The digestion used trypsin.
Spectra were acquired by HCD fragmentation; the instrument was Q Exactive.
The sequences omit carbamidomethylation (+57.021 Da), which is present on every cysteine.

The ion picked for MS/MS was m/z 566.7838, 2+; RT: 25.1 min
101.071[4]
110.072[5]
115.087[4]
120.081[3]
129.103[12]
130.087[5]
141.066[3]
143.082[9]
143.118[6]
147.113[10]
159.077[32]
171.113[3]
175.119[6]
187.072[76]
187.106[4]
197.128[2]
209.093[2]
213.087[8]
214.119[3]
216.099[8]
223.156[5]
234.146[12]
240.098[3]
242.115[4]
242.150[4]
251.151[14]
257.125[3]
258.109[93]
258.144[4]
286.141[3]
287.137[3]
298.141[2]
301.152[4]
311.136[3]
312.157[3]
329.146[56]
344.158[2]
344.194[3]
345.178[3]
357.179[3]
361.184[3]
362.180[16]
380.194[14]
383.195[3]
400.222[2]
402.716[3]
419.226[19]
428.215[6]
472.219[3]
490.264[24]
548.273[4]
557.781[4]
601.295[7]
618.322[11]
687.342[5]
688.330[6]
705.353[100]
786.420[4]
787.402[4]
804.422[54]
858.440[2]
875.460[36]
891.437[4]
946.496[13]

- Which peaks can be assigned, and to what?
  101.07 [immonium Q], 115.09 [internal-AA-CO], 129.10 [y1-H2O], 130.09 [y1-NH3], 143.08 [internal-AA], 143.12 [internal-AV-CO], 147.11 [y1], 159.08 [a2], 171.11 [internal-AV], 187.07 [b2], 214.12 [internal-AAA], 216.10 [internal-SQ], 234.15 [y2], 240.10 [b3-H2O], 242.15 [internal-AAV], 257.13 [internal-QAG], 258.11 [b3], 258.14 [internal-AVS], 287.14 [internal-SQA], 301.15 [y6-NH3^2], 311.14 [b4-H2O], 329.15 [b4], 344.16 [internal-SQAG], 344.19 [y3-H2O], 345.18 [y3-NH3], 400.22 [a5], 402.72 [y8^2], 419.23 [y4], 428.22 [b5], 490.26 [y5], 557.78 [precursor-H2O^2], 601.30 [y6-NH3], 618.32 [y6], 687.34 [y7-H2O], 688.33 [y7-NH3], 705.35 [y7], 786.42 [y8-H2O], 787.40 [y8-NH3], 804.42 [y8], 858.44 [y9-NH3], 875.46 [y9], 946.50 [y10]

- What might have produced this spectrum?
  1) DAAAVSQAGQSK: 99%

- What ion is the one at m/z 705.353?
  The signal at m/z 705.353 is annotated y7: the last 7 residues (SQAGQSK), charge 1+.

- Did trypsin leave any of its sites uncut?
  No missed cleavages.

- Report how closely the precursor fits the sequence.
  With a calculated m/z of 566.7833, the error comes to +0.9 ppm.